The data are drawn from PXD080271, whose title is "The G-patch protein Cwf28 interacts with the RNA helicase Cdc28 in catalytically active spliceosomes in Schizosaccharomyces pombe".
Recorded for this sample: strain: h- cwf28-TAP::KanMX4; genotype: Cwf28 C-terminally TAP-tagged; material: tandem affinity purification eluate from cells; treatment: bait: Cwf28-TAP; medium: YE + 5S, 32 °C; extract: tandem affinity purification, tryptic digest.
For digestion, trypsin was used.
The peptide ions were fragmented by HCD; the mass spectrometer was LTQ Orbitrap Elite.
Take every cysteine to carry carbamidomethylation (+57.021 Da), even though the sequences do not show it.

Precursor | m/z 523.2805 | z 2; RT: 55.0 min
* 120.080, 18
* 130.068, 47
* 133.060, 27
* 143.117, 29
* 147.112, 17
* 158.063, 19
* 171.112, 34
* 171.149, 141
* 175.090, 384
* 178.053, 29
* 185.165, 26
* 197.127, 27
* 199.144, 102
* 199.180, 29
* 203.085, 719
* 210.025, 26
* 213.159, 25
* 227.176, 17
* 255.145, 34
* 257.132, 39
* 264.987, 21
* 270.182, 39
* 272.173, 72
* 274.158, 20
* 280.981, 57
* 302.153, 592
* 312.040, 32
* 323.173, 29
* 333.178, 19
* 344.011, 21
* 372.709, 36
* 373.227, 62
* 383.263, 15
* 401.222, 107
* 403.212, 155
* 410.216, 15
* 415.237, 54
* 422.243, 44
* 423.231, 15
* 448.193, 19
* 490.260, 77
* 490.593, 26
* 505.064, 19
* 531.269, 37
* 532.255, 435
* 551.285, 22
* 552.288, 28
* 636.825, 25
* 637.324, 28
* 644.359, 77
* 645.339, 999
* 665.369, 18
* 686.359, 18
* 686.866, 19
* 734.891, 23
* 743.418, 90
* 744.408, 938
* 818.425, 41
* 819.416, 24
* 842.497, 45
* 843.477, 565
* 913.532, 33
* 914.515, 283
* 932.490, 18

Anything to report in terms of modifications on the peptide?
Yes, it has deamidation on Q6.

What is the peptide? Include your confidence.
MAVVLQ(+0.98)MPR, probability 0.99

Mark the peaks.
internal-AV-CO = 143.117, internal-AV = 171.112, internal-VV-CO = 171.149, a2 = 175.090, internal-VL-CO = 185.165, internal-VV = 199.144, b2 = 203.085, internal-VL = 213.159, y2-NH3 = 255.145, internal-AVV = 270.182, y2 = 272.173, a3 = 274.158, b3 = 302.153, y5²⁺ = 323.173, y6²⁺ = 372.709, a4 = 373.227, internal-AVVL = 383.263, b4 = 401.222, y3 = 403.212, y7²⁺ = 422.243, y4 = 532.255, y5 = 645.339, y6 = 744.408, y7 = 843.477, y8 = 914.515

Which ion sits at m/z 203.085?
The ion b2 accounts for m/z 203.085: the first 2 residues (MA), charge 1+.

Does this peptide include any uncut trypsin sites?
Count: 0.